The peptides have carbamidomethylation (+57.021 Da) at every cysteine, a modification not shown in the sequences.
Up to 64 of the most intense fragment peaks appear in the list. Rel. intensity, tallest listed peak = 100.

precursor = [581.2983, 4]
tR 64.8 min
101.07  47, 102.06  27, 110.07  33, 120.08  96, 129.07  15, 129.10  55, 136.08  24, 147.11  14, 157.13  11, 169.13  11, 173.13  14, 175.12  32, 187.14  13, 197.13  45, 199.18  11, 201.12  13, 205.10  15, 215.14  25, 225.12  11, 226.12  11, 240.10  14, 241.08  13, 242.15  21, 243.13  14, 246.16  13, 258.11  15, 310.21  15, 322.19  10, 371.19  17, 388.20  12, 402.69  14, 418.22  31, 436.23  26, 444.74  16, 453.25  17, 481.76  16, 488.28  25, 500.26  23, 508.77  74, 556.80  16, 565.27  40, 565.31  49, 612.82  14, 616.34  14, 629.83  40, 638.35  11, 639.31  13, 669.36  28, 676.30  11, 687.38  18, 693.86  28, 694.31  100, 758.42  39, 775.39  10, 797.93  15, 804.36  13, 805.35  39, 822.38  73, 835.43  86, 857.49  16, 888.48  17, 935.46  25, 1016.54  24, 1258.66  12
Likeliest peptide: KYFHAQLQLEQLQEENFR isolated at M+1 (prob. 90%)
Modifications: none; Formula: C105H157N29O31; Calculated monoisotopic mass: 2320.1600 Da; Matched intensity: 65%; Bonds covered: 12 of 17; Taxon: Homo sapiens; Neutral mass: 2321.164 Da (M+1 peak); Residues the ladder does not order: K1-Q6
Peaks accounted for:
101.07  47 imm. Q, 102.06  27 imm. E, 110.07  33 imm. H, 120.08  96 imm. F, 129.07  15 unassigned, 129.10  55 unassigned, 136.08  24 imm. Y, 147.11  14 unassigned, 157.13  11 unassigned, 169.13  11 unassigned, 173.13  14 unassigned, 175.12  32 y1, 187.14  13 unassigned, 197.13  45 unassigned, 199.18  11 unassigned, 201.12  13 unassigned, 205.10  15 unassigned, 215.14  25 int. LE-CO, 225.12  11 int. LE-H2O, 226.12  11 unassigned, 240.10  14 int. EQ-H2O, 241.08  13 unassigned, 242.15  21 int. QL, 243.13  14 int. LE, 246.16  13 unassigned, 258.11  15 int. EQ, 310.21  15 unassigned, 322.19  10 y2, 371.19  17 int. QLE, 388.20  12 b6++, 402.69  14 y6-H2O++, 418.22  31 y3-H2O, 436.23  26 y3, 444.74  16 b7++, 453.25  17 unassigned, 481.76  16 unassigned, 488.28  25 unassigned, 500.26  23 b8-NH3++, 508.77  74 b8++, 556.80  16 b9-NH3++, 565.27  40 y4, 565.31  49 b9++, 612.82  14 unassigned, 616.34  14 unassigned, 629.83  40 b10++, 638.35  11 unassigned, 639.31  13 unassigned, 669.36  28 unassigned, 676.30  11 y5-H2O, 687.38  18 unassigned, 693.86  28 b11++, 694.31  100 y5, 758.42  39 unassigned, 775.39  10 b6, 797.93  15 unassigned, 804.36  13 y6-H2O, 805.35  39 y6-NH3, 822.38  73 y6, 835.43  86 unassigned, 857.49  16 unassigned, 888.48  17 b7, 935.46  25 y7, 1016.54  24 b8, 1258.66  12 b10

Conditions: organism=Homo sapiens. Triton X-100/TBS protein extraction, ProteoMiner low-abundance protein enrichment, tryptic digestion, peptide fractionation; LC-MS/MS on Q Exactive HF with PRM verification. Conditions of this sample: material: kidney tissue; method: LC-MS/MS, Q Exactive HF. Enzyme used for proteolysis: trypsin. How were the ions fragmented? By HCD.